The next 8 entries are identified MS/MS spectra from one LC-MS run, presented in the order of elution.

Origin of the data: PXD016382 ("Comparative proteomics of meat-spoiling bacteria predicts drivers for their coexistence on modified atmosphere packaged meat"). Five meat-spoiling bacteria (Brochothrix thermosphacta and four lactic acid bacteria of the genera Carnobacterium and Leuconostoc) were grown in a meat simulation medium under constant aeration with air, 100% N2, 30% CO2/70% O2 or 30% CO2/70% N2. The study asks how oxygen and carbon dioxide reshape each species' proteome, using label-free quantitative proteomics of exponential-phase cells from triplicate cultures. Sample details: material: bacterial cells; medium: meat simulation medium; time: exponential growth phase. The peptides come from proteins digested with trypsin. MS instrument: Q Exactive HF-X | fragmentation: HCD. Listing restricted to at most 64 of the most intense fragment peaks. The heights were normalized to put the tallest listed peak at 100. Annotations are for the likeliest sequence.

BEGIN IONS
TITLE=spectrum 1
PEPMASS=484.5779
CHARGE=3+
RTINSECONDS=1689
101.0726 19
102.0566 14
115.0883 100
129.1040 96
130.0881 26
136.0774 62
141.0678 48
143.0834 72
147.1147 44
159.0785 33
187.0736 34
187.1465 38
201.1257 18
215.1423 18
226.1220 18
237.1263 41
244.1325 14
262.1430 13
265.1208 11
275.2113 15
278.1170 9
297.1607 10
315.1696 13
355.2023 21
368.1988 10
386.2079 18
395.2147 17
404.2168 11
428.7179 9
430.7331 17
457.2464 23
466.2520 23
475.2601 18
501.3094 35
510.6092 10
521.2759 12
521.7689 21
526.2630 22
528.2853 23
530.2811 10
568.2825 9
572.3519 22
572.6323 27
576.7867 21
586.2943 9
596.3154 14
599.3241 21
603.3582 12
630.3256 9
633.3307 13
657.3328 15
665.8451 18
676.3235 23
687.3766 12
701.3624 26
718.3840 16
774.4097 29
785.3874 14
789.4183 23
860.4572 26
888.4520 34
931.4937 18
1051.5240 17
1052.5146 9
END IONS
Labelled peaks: [(102.0566, "immonium E"), (129.1040, "y1-H2O"), (130.0881, "y1-NH3"), (136.0774, "immonium Y"), (147.1147, "y1"), (159.0785, "a2"), (187.0736, "b2"), (275.2113, "y2"), (355.2023, "internal PEK"), (501.3094, "y4"), (526.2630, "y9^2+"), (572.3519, "y5"), (576.7867, "y10^2+"), (633.3307, "y11^2+"), (687.3766, "y6"), (774.4097, "y7"), (888.4520, "y8"), (1051.5240, "y9")]
Interpretation: ADLTYNSDAPEKK, 99%
Molecular formula: C62H98N16O24 | Cleavages seen: 10 of 12

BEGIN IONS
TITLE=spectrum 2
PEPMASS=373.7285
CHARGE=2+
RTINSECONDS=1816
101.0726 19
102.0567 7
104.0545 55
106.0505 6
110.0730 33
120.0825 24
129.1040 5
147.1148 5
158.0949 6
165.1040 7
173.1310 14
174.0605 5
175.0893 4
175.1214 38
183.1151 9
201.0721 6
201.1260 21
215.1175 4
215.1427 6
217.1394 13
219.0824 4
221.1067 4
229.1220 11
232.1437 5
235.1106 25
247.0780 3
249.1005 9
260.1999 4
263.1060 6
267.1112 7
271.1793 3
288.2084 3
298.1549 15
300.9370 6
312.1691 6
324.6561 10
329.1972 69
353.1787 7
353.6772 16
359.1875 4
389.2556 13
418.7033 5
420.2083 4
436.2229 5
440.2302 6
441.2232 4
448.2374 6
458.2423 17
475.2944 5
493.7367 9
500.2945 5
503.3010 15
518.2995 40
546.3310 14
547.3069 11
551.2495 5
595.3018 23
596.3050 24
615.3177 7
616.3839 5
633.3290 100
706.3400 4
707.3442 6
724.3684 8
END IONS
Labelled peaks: [(101.0726, "immonium Q"), (129.1040, "y1-H2O"), (147.1148, "y1"), (173.1310, "a2"), (183.1151, "b2-H2O"), (201.1260, "b2"), (260.1999, "y2"), (475.2944, "y4"), (546.3310, "y5")]
Interpretation: LSASQLK, 90%
Molecular formula: C32H59N9O11 | Cleavages seen: 4 of 6

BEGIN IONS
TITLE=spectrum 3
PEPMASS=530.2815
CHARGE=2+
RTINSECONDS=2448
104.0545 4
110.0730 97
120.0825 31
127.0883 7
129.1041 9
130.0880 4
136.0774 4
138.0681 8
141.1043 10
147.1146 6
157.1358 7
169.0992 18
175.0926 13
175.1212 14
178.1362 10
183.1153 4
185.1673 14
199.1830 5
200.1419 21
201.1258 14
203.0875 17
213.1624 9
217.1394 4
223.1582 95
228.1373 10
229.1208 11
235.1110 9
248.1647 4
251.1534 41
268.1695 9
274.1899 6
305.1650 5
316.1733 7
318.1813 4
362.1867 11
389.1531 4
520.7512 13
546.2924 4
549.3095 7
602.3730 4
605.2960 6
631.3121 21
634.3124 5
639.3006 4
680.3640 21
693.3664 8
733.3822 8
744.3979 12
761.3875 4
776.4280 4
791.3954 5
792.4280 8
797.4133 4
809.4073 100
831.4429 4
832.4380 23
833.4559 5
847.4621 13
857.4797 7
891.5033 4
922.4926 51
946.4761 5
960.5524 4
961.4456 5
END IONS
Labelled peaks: [(104.0545, "immonium M"), (110.0730, "immonium H"), (120.0825, "immonium F"), (175.1212, "y1"), (200.1419, "internal QV-CO"), (223.1582, "a2"), (228.1373, "internal QV"), (251.1534, "b2"), (305.1650, "y2-NH3"), (362.1867, "b3-H2O"), (389.1531, "internal EMQ"), (639.3006, "b5"), (680.3640, "y5"), (791.3954, "y6-H2O"), (809.4073, "y6"), (922.4926, "y7")]
Interpretation: HIEMQVFR, 99%
Molecular formula: C47H74N14O12S | Cleavages seen: 5 of 7

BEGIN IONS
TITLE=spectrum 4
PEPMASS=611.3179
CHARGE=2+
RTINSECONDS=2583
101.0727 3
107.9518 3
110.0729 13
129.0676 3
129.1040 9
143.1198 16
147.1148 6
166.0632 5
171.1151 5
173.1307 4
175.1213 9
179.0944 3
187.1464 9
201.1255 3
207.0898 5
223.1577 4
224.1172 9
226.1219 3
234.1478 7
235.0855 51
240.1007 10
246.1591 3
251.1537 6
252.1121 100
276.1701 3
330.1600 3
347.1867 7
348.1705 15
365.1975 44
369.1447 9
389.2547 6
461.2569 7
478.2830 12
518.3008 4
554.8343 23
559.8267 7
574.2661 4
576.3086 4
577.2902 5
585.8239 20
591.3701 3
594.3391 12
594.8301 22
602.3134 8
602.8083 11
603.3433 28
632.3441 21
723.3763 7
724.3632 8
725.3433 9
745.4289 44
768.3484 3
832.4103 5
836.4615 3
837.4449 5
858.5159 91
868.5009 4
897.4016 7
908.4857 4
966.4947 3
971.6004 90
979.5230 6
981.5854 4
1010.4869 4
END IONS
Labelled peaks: [(101.0727, "a1"), (129.1040, "y1-H2O"), (147.1148, "y1"), (234.1478, "y2"), (240.1007, "b2-NH3"), (369.1447, "b3-NH3"), (576.3086, "y5"), (602.3134, "parent-H2O^2+"), (602.8083, "parent-NH3^2+"), (723.3763, "y6"), (836.4615, "y7")]
Interpretation: QQELFNDISK, 90%
Molecular formula: C53H84N14O19 | Cleavages seen: 5 of 9

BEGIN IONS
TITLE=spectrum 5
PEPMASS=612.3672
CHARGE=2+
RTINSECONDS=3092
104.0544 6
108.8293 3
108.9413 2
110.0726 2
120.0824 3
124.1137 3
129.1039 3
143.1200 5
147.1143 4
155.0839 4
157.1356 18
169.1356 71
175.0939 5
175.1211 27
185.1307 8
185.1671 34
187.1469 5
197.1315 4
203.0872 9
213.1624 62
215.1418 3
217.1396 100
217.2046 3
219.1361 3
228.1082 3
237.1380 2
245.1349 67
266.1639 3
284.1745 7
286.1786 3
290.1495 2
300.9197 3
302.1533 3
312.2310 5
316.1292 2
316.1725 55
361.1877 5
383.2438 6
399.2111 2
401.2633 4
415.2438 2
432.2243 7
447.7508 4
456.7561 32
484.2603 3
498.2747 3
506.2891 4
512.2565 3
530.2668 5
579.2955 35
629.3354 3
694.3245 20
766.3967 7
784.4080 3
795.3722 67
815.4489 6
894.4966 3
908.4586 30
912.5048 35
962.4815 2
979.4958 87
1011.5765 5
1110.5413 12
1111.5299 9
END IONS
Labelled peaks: [(110.0726, "immonium H"), (120.0824, "immonium F"), (129.1039, "y1-H2O"), (147.1143, "y1"), (185.1671, "a2"), (213.1624, "b2"), (266.1639, "y2-H2O"), (284.1745, "y2"), (302.1533, "internal PGF"), (312.2310, "b3"), (383.2438, "y3"), (447.7508, "y8-H2O^2+"), (456.7561, "y8^2+"), (498.2747, "y4"), (506.2891, "y9^2+"), (530.2668, "internal PGFID"), (629.3354, "internal PGFIDV"), (815.4489, "y7"), (894.4966, "y8-H2O"), (912.5048, "y8"), (1011.5765, "y9")]
Interpretation: LVVPGFIDVHK, 99%
Molecular formula: C59H94N14O14 | Cleavages seen: 7 of 10

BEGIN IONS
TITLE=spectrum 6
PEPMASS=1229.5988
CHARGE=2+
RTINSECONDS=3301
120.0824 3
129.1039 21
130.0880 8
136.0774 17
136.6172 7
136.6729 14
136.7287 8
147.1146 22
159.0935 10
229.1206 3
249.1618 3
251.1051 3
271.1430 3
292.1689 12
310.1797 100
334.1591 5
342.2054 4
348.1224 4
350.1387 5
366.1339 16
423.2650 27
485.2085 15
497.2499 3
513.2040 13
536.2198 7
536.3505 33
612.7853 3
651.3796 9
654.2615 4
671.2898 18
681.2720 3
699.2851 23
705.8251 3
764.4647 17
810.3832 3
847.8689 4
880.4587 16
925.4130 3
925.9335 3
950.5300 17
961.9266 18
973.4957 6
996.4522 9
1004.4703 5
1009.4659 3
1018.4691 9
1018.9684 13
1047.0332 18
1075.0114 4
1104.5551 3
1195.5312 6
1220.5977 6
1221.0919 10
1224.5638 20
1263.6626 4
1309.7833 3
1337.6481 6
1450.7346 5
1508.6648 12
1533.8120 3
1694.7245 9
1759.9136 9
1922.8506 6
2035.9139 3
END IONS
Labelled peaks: [(120.0824, "immonium F"), (129.1039, "y1-H2O"), (130.0880, "y1-NH3"), (136.0774, "immonium Y"), (147.1146, "y1"), (159.0935, "immonium W"), (229.1206, "internal DI"), (251.1051, "b2"), (292.1689, "y2-H2O"), (310.1797, "y2"), (334.1591, "internal FW"), (342.2054, "internal IDL"), (348.1224, "b3-H2O"), (350.1387, "internal SDF"), (366.1339, "b3"), (423.2650, "y3"), (485.2085, "a4"), (497.2499, "internal PENR"), (513.2040, "b4"), (536.2198, "internal SDFW"), (536.3505, "y4"), (651.3796, "y5"), (671.2898, "a5"), (681.2720, "b5-H2O"), (699.2851, "b5"), (764.4647, "y6"), (847.8689, "b14^2+"), (880.4587, "y15^2+"), (950.5300, "y8"), (961.9266, "b16^2+"), (973.4957, "y16^2+"), (1009.4659, "b17-H2O^2+"), (1018.4691, "b17^2+"), (1018.9684, "b17^2+ iso1"), (1047.0332, "y17^2+"), (1075.0114, "b18^2+"), (1104.5551, "y18^2+"), (1195.5312, "b9"), (1220.5977, "parent-H2O^2+"), (1221.0919, "parent-NH3^2+"), (1263.6626, "y11"), (1508.6648, "b12"), (1533.8120, "y13"), (1694.7245, "b14"), (1759.9136, "y15"), (1922.8506, "b16"), (2035.9139, "b17")]
Interpretation: YSDFWPENRPTDADIDLIYK, 99%
Molecular formula: C113H160N26O36 | Cleavages seen: 13 of 19

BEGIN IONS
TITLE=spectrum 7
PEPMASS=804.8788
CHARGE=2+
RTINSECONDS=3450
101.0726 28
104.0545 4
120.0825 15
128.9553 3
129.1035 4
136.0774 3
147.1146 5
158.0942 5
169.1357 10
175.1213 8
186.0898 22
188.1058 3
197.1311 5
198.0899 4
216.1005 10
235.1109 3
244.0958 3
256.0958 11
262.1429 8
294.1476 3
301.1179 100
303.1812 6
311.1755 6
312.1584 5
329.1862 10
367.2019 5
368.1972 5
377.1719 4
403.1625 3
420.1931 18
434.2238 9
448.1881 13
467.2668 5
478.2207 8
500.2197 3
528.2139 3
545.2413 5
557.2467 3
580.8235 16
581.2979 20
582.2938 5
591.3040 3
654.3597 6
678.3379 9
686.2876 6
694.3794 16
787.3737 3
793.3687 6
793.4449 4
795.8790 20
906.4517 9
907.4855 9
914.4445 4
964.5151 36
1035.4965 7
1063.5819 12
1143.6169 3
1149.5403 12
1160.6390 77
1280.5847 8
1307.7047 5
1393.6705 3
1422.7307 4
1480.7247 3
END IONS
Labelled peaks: [(101.0726, "a1"), (104.0545, "immonium M"), (129.1035, "y1-H2O"), (147.1146, "y1"), (188.1058, "a2"), (198.0899, "b2-H2O"), (216.1005, "b2"), (262.1429, "y2"), (311.1755, "b3-H2O"), (312.1584, "b3-NH3"), (329.1862, "b3"), (377.1719, "y3"), (478.2207, "y4"), (557.2467, "b5-NH3"), (591.3040, "y5"), (678.3379, "y6"), (686.2876, "b6-NH3"), (793.3687, "y7"), (795.8790, "parent-H2O^2+"), (906.4517, "y8"), (1035.4965, "y9"), (1149.5403, "y10"), (1280.5847, "y11"), (1393.6705, "y12")]
Interpretation: QSLMNELDSLTDDK, 90%
Molecular formula: C65H109N17O28S | Cleavages seen: 12 of 13

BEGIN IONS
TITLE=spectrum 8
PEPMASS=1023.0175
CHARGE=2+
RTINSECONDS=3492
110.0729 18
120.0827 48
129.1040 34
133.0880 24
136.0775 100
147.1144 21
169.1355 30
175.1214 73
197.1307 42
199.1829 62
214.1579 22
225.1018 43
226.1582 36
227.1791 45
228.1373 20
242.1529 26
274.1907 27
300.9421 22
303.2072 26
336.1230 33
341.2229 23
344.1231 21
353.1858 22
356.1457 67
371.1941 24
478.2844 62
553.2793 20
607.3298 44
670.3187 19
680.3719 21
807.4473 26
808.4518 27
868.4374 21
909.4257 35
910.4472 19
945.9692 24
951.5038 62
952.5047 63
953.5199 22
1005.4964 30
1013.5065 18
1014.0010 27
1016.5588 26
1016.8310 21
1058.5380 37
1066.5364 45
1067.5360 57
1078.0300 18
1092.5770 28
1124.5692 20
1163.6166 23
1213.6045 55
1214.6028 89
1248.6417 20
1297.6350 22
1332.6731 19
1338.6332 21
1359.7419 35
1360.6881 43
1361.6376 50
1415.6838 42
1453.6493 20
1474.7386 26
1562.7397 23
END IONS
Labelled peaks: [(120.0827, "immonium F"), (175.1214, "y1"), (274.1907, "y2"), (478.2844, "y4"), (607.3298, "y5"), (807.4473, "y7"), (808.4518, "y7 iso1"), (951.5038, "y9"), (952.5047, "y9 iso1"), (1014.0010, "parent-H2O^2+"), (1066.5364, "y10"), (1067.5360, "y10 iso1"), (1213.6045, "y11")]
Interpretation: VLDNKMMFDGSSIEGFVR, 90%
Molecular formula: C89H141N23O28S2 | Cleavages seen: 8 of 17